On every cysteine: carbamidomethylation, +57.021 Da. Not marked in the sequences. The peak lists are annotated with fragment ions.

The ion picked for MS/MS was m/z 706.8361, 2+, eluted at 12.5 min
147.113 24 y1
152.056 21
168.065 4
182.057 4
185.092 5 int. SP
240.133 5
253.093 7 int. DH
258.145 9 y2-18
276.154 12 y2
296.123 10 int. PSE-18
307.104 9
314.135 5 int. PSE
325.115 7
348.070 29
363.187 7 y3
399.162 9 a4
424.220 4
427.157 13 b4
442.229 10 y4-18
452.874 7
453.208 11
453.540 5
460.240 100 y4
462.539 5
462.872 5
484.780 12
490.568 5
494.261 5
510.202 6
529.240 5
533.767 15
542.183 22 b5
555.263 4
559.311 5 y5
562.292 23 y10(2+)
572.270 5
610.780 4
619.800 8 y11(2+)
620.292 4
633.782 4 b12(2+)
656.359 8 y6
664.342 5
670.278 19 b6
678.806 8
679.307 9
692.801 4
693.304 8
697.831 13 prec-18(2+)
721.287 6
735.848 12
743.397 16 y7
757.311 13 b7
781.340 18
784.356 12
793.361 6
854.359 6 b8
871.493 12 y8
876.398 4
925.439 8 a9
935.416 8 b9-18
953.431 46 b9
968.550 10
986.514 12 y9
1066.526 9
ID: SSDHDKSPVPSEK
ID confidence: 0.99
Molecular formula: C58H93N17O24
Error: -0.2 ppm
Explained intensity: 60%
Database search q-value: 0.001
Order not shown by the fragments: none

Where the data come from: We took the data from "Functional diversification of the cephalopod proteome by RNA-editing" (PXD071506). The study's record names Homo sapiens and Doryteuthis pealeii. Proteins were digested with trypsin. Instrument used: Orbitrap Exploris 480. Fragmentation used: HCD.